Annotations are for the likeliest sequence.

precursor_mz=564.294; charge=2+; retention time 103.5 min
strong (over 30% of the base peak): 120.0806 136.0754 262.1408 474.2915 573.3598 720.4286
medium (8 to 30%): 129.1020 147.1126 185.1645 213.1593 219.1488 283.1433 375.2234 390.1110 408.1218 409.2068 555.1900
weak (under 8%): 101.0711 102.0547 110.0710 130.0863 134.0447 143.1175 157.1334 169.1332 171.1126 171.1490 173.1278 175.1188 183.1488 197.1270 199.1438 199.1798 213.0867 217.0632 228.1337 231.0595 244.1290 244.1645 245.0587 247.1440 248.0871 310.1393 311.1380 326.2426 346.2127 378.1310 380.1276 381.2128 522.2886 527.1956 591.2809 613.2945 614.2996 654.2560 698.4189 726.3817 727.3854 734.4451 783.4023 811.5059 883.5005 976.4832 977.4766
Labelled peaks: Y immonium at 136.0754, F immonium at 120.0806, y5 at 573.3598, y4 at 474.2915, y6 at 720.4286, y2 at 262.1408, y3 at 375.2234, y1 at 147.1126, VI internal at 213.1593, VI-CO internal at 185.1645, y1-H2O at 129.1020, FV-CO internal at 219.1488, YF-CO internal at 283.1433, FVV internal at 346.2127, FV internal at 247.1440, VV internal at 199.1438, y1-NH3 at 130.0863, YF internal at 311.1380, y2-H2O at 244.1290, VV-CO internal at 171.1490
Top candidate: M[Oxidation]PYFVVIDK 99%
Modifications: oxidation on M1 | Calculated monoisotopic mass: 1126.5733 Da | Cleavages seen: 6 of 8

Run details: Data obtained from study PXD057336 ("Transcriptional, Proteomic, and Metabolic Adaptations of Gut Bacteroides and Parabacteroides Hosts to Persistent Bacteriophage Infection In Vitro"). Proteolytic enzyme: trypsin. Acquisition details: instrument Orbitrap Exploris 480, fragmentation HCD.